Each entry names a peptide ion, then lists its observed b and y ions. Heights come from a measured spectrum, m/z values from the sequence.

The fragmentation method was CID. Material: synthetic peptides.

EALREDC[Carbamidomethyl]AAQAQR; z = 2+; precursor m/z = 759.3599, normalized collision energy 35
303.18	2	y(2)
357.67	2	b(6)^2+
374.21	5	y(3)
470.27	7	b(4)
502.27	8	y(4)
508.73	1	b(9)^2+
572.76	1	b(10)^2+
573.31	10	y(5)
599.31	8	b(5)
602.78	3	y(10)^2+
608.27	3	b(11)^2+
644.35	11	y(6)
659.32	5	y(11)^2+
672.30	3	b(12)^2+
694.84	56	y(12)^2+
714.34	100	b(6)
804.38	96	y(7)
874.37	3	b(7)
919.41	18	y(8)
945.41	6	b(8)
1016.45	11	b(9)
1048.45	15	y(9)
1144.51	12	b(10)
1215.54	8	b(11)
1343.60	16	b(12)

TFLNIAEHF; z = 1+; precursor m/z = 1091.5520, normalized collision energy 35
362.21	1	b(3)
432.19	7	y(3)
476.25	3	b(4)
503.22	22	y(4)
589.33	6	b(5)
616.31	7	y(5)
660.37	6	b(6)
730.35	15	y(6)
789.41	15	b(7)
843.44	14	y(7)
926.47	100	b(8)

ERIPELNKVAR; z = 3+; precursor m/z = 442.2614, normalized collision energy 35
173.12	1	y(3)^2+
175.12	13	y(1)
237.16	8	y(4)^2+
246.16	24	y(2)
248.65	1	b(4)^2+
286.15	19	b(2)
294.18	20	y(5)^2+
313.17	11	b(5)^2+
345.22	75	y(3)
350.73	53	y(6)^2+
369.71	17	b(6)^2+
399.24	100	b(3)
415.25	3	y(7)^2+
426.73	6	b(7)^2+
463.77	19	y(8)^2+
473.32	46	y(4)
490.78	2	b(8)^2+
496.29	5	b(4)
520.32	12	y(9)^2+
540.31	10	b(9)^2+
575.83	4	b(10)^2+
587.36	35	y(5)
598.37	7	y(10)^2+
625.33	86	b(5)
700.45	7	y(6)
738.41	26	b(6)
829.49	2	y(7)
852.46	13	b(7)
980.55	2	b(8)

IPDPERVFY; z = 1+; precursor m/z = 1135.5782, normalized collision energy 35
584.32	6	y(4)
810.41	100	y(6)
925.44	7	y(7)
954.50	2	b(8)

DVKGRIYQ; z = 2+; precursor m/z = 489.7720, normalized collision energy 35
147.08	2	y(1)
215.10	2	b(2)
310.14	3	y(2)
382.72	55	y(6)^2+
416.74	5	b(7)^2+
432.26	100	y(7)^2+
636.35	27	y(5)
669.40	3	b(6)
764.44	10	y(6)
832.47	7	b(7)

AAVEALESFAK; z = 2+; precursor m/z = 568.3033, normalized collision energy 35
218.15	6	y(2)
242.15	13	b(3)
365.22	21	y(3)
371.19	17	b(4)
442.23	28	b(5)
447.73	3	y(8)^2+
452.25	46	y(4)
497.27	100	y(9)^2+
532.78	7	y(10)^2+
555.31	55	b(6)
581.29	48	y(5)
684.36	34	b(7)
694.38	66	y(6)
765.41	69	y(7)
771.39	16	b(8)
894.46	66	y(8)
918.46	8	b(9)
989.49	24	b(10)
993.53	21	y(9)

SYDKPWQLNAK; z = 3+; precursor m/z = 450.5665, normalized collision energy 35
223.14	22	y(4)^2+
251.10	7	b(2)
445.28	2	y(4)
492.78	3	y(8)^2+
550.30	100	y(9)^2+
631.83	4	y(10)^2+
856.47	2	y(7)

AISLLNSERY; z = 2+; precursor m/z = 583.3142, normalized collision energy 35
182.08	13	y(1)
185.13	13	b(2)
272.16	11	b(3)
338.18	17	y(2)
385.24	26	b(4)
391.20	2	y(6)^2+
447.74	3	y(7)^2+
467.22	17	y(3)
491.25	40	y(8)^2+
492.78	70	b(9)^2+
498.33	41	b(5)
547.80	5	y(9)^2+
554.26	35	y(4)
612.37	11	b(6)
668.30	100	y(5)
699.40	5	b(7)
781.38	56	y(6)
828.45	5	b(8)
894.47	16	y(7)
981.50	68	y(8)
984.55	35	b(9)

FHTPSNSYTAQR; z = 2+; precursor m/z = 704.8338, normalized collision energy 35
285.13	34	b(2)
374.21	1	y(3)
386.18	27	b(3)
475.26	2	y(4)
553.75	3	b(10)^2+
562.77	8	y(10)^2+
631.30	4	y(11)^2+
638.33	2	y(5)
684.31	2	b(6)
725.36	2	y(6)
839.40	1	y(7)
926.43	3	y(8)
1023.49	100	y(9)
1106.49	14	b(10)
1124.53	48	y(10)
1234.55	1	b(11)

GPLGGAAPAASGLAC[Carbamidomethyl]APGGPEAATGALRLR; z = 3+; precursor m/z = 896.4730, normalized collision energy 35
382.21	1	b(5)
453.25	3	b(6)
524.28	6	b(7)
683.38	1	y(14)^2+
763.41	1	b(10)
798.92	2	y(16)^2+
834.44	2	y(17)^2+
919.49	4	y(19)^2+
963.00	5	y(20)^2+
998.52	3	y(21)^2+
1034.04	2	y(22)^2+
1082.57	100	y(23)^2+
1118.09	30	y(24)^2+
1153.61	10	y(25)^2+
1154.66	5	y(11)
1182.12	14	y(26)^2+
1210.63	26	y(27)^2+
1211.69	17	y(12)
1267.17	7	y(28)^2+
1268.71	5	y(13)